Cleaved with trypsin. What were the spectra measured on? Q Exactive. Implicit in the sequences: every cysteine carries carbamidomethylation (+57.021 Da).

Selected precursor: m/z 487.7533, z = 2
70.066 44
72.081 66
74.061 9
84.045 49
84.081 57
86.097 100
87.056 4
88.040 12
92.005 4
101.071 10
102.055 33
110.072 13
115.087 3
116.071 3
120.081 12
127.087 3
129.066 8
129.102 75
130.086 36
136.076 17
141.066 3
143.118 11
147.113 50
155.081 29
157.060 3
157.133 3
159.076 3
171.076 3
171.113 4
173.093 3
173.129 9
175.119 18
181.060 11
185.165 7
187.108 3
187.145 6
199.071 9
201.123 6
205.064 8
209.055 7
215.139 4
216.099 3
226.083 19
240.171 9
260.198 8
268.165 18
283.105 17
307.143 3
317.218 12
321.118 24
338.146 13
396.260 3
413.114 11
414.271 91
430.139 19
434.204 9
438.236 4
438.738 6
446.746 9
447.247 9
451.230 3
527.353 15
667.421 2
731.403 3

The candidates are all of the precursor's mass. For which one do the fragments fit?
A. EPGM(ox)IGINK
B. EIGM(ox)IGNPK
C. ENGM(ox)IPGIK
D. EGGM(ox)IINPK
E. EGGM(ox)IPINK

Best fit: C

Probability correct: 99%
Annotated peaks:
mz,ion
147.113,y1
260.198,y2
317.218,y3
414.271,y4
527.353,y5
129.102,y1-H2O
130.086,y1-NH3
396.260,y4-H2O
226.083,b2-H2O
283.105,b3-H2O
430.139,b4-H2O
102.055,a1
216.099,a2
127.087,PG-CO internal
143.118,GI-CO internal
155.081,PG internal
171.113,GI internal
205.064,GM(ox) internal
268.165,IPG internal
70.066,P immonium
84.045,E-H2O immonium
84.081,K-NH3 immonium
86.097,L/I immonium
87.056,N immonium